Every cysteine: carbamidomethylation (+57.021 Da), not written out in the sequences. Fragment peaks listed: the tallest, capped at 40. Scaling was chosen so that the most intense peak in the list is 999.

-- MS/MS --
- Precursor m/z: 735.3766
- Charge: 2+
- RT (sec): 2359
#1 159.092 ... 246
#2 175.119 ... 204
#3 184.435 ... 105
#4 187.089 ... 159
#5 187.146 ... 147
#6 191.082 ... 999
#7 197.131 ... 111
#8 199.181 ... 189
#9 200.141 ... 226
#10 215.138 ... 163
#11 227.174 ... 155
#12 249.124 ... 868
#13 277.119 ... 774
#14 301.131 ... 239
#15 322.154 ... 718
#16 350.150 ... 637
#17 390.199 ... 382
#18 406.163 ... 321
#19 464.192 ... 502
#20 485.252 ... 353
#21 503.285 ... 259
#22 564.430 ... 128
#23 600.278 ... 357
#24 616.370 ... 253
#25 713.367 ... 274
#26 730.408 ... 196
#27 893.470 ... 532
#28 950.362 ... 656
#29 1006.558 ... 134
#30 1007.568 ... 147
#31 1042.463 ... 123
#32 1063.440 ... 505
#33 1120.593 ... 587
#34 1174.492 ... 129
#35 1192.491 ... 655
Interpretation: YWNIYNLINEK
P(correct): 99%
Chemical formula: C70H100N16O19
Mass error: +2.4 ppm
Bond coverage: 7 of 10
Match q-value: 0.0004
Ions assigned: imm. W 159.092, a2 322.154, b2 350.150, y3 390.199, b3 464.192, y4 503.285, y5 616.370, y6 730.408, y7 893.470, y8 1006.558, y8 isotope 1007.568, y9 1120.593

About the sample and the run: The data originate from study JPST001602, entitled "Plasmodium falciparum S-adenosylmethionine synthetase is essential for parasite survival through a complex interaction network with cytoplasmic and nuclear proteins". Sample conditions: organism: Plasmodium falciparum; strain: NF54; extract: streptavidin pull-down of biotinylated proteins; method: nanoLC-MS/MS Orbitrap Exploris 480 DDA positive mode. Cleaved with trypsin. Ions fragmented via HCD.